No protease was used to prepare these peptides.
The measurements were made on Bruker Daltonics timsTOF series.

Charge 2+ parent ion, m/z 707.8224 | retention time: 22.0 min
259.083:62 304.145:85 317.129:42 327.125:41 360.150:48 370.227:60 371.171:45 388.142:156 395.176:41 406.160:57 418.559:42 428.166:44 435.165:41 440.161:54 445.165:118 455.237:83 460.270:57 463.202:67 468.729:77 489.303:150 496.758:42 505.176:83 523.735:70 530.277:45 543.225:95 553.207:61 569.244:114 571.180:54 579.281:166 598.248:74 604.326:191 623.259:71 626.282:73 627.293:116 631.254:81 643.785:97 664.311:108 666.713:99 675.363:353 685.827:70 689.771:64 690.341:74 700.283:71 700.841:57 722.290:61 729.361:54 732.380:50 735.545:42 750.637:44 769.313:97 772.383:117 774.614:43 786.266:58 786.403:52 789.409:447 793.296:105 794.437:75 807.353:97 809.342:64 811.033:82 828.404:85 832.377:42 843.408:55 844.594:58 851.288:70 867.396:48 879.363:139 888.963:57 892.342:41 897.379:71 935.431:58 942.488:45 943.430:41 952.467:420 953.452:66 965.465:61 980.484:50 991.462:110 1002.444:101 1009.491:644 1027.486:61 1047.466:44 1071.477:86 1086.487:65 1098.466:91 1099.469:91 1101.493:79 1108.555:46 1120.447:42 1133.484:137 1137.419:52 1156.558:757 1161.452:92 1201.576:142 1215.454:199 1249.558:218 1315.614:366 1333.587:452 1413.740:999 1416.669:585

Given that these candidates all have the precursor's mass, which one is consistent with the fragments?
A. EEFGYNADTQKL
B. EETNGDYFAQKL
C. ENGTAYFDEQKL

Option A: EEFGYNADTQKL.

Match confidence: 99%
Interpreted peaks: [(489.303, "y4"), (604.326, "y5"), (675.363, "y6"), (789.409, "y7"), (952.467, "y8"), (1009.491, "y9"), (1156.558, "y10"), (406.160, "b3"), (772.383, "y7-17"), (935.431, "y8-17"), (388.142, "b3-18"), (445.165, "b4-18")]